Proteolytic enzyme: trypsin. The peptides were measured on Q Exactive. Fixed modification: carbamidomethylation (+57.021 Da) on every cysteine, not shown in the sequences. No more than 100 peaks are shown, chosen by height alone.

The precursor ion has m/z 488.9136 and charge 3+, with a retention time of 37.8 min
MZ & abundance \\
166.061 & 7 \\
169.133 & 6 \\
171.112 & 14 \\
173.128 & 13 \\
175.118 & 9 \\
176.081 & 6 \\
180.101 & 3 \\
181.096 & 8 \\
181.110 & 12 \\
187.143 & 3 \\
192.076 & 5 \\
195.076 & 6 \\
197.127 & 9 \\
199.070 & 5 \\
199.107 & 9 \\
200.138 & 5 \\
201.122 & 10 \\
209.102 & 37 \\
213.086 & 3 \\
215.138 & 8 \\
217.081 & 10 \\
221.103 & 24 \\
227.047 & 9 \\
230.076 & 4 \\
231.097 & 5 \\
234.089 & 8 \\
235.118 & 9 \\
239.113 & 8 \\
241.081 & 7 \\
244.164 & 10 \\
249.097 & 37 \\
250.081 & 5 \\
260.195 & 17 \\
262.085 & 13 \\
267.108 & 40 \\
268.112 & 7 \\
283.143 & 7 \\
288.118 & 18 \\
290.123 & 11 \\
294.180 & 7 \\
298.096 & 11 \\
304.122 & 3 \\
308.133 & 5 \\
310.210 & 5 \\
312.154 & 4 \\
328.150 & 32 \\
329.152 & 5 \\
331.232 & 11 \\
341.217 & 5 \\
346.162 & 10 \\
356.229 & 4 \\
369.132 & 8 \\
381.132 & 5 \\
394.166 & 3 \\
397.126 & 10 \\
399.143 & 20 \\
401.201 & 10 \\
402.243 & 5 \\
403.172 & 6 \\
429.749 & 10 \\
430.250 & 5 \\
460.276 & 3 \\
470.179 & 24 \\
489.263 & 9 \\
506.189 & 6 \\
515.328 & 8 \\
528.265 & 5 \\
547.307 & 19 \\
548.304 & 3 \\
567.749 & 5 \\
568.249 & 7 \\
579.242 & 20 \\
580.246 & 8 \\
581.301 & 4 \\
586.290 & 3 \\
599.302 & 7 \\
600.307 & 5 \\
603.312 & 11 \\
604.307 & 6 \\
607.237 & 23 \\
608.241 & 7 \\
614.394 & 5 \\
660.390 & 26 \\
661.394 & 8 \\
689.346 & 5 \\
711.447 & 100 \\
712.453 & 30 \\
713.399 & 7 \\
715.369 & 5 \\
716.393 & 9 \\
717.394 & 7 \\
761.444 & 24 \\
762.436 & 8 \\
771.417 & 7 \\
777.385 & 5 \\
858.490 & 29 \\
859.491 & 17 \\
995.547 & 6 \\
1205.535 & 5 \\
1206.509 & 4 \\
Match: TCHAHPTLSEAIK
Reliability: 0.99
Other candidates: none in contention
Modified residues: only the fixed ones; Molecular formula: C62H101N19O20S; Precursor mass error: -0.1 ppm; Matched intensity: 36%; Backbone bonds with an ion: 10 of 12; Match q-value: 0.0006; Measured neutral mass: 1463.719 Da
Marked peaks:
260.195 → y2
331.232 → y3
460.276 → y4
547.307 → y5
660.390 → y6
761.444 → y7
858.490 → y8
429.749 → y8²⁺
995.547 → y9
262.085 → b2
399.143 → b3
470.179 → b4
607.237 → b5
304.122 → b5²⁺
403.172 → b7²⁺
567.749 → b10²⁺
1205.535 → b11
381.132 → b3-H2O
394.166 → b7-H2O²⁺
234.089 → a2
579.242 → a5
288.118 → SEA internal
346.162 → HAH internal
369.132 → CHA internal
401.201 → LSEA internal
506.189 → CHAH internal
528.265 → PTLSE internal
599.302 → PTLSEA internal
430.250 → y8²⁺+i
580.246 → a5+i
600.307 → PTLSEA internal+i
608.241 → b5+i
661.394 → y6+i
859.491 → y8+i